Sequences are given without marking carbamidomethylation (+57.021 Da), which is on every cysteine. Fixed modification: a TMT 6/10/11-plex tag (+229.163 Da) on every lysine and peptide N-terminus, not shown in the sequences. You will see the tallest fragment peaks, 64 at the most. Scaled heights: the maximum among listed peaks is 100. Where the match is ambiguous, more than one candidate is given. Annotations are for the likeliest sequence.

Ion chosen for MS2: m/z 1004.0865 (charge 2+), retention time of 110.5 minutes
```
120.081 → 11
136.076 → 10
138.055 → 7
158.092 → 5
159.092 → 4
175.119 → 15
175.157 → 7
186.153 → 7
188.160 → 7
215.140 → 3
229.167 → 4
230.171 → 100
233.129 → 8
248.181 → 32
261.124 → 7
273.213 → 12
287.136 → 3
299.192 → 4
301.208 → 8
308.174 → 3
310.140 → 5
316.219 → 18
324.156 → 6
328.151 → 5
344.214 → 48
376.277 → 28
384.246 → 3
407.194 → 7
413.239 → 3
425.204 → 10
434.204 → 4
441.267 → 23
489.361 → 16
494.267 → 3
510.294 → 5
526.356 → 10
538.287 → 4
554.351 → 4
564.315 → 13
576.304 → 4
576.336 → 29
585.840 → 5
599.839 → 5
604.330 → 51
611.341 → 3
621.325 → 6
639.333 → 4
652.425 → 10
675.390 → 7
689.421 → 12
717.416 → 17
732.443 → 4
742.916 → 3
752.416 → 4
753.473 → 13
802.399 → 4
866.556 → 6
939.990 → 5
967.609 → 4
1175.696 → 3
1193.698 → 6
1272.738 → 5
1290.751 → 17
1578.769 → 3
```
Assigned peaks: y1 +K at 376.277, y2 +L at 489.361, y3 +Y at 652.425, y4 +T at 753.473, y5 +I at 866.556, y6 +T at 967.609, y8 +PE at 1193.698, y9 +P at 1290.751, b1 +N at 344.214, b2 +P at 441.267, b3 +Y at 604.330, b4 +L at 717.416, y8-18 at 1175.696, y9-18 at 1272.738, a1 at 316.219, a3 at 576.336, a4 at 689.421, internal TI at 215.140, internal PY-28 at 233.129, internal PY at 261.124, internal PET-18 at 310.140, internal PPE at 324.156, internal PET at 328.151, internal PPET at 425.204, internal PPETI at 538.287, internal PPETIT at 639.333, imm(Y) at 136.076, cleaved tag at 230.171
Likeliest peptide: NPYLPPETITYLK
Match probability: 0.99
Modifications: only the fixed ones | Theoretical neutral mass: 2006.1494 Da | Precursor mass error: +4.5 ppm | Matched intensity: 67% | Cleavages seen: 11 of 12 | Observed mass: 2006.158 Da

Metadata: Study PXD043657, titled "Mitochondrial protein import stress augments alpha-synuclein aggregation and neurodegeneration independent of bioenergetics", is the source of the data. The sample was prepared from Mus musculus. Sample details: material: spinal cord, Triton X-100 insoluble fraction; extract: 0.5% Triton X-100 insoluble fraction. Proteins were proteolysed with trypsin. The instrument used was Orbitrap Fusion Lumos.